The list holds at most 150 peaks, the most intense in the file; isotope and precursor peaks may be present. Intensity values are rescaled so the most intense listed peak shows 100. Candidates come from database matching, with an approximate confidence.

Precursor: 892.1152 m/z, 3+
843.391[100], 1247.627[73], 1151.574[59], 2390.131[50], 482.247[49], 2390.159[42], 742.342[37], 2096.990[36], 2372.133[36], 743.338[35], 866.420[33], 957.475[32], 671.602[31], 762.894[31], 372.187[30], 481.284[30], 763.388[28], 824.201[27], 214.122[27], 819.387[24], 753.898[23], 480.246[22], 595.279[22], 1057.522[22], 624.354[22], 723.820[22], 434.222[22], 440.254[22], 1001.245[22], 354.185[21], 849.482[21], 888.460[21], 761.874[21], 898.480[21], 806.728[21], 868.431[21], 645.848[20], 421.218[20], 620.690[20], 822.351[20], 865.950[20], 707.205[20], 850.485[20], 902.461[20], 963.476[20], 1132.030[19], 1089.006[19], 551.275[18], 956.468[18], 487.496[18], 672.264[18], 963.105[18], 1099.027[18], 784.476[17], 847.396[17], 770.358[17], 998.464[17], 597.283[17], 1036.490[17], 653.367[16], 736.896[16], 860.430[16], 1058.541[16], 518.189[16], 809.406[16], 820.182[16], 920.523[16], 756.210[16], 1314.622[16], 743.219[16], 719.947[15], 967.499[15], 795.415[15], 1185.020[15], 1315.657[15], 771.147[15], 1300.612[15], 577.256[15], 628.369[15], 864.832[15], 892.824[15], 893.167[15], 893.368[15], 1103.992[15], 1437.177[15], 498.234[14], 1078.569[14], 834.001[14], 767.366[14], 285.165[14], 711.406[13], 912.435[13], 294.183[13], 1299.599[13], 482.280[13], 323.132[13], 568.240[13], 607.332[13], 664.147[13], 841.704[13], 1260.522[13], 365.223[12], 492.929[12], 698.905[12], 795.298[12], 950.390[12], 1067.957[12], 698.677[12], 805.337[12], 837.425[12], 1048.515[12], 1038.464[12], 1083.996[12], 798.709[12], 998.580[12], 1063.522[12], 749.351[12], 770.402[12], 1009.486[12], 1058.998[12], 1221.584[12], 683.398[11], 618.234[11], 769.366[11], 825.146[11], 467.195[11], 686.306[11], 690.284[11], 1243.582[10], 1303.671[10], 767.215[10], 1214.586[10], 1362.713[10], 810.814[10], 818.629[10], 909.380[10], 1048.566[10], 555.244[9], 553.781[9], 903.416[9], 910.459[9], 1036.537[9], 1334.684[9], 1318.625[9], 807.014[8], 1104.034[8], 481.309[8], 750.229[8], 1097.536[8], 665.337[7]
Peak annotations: y3 (365.223); y4 (480.246); y5 (595.279); y6 (742.342); y7 (843.391); y8 (956.468); y9 (1057.522); y11 (1314.622); y13(2+) (762.894); y20(2+) (1097.536); y22 (2390.159); y25(3+) (868.431); b3 (214.122); b6 (481.284); b10 (849.482); b11 (920.523); b14 (1247.627); y5-H2O (577.256); y18-H2O(2+) (1009.486); y20-NH3(2+) (1089.006); y22-H2O (2372.133); b10 isotope (850.485)
Hits: {"AAAAPVTGPLADDPIQETITFDDFAK": "99%"}
PTMs: none
Monoisotopic mass: 2673.3174 Da
Error: +2.4 ppm
Matched intensity: 23%
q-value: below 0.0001
Source protein: Methionine--tRNA ligase (metG, Q8X7E7)
Protein's organism: Escherichia coli
Neutral mass: 2673.324 Da
Order not fixed by the main ion series: P5-V6, T7-L10, Q16-E17, F24-K26

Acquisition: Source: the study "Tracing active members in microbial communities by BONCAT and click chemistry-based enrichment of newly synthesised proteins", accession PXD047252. The study covers Saccharomyces cerevisiae and Escherichia coli str. K-12 substr. W3110. Proteins were proteolysed with trypsin. Analysis was carried out on Bruker Daltonics timsTOF series.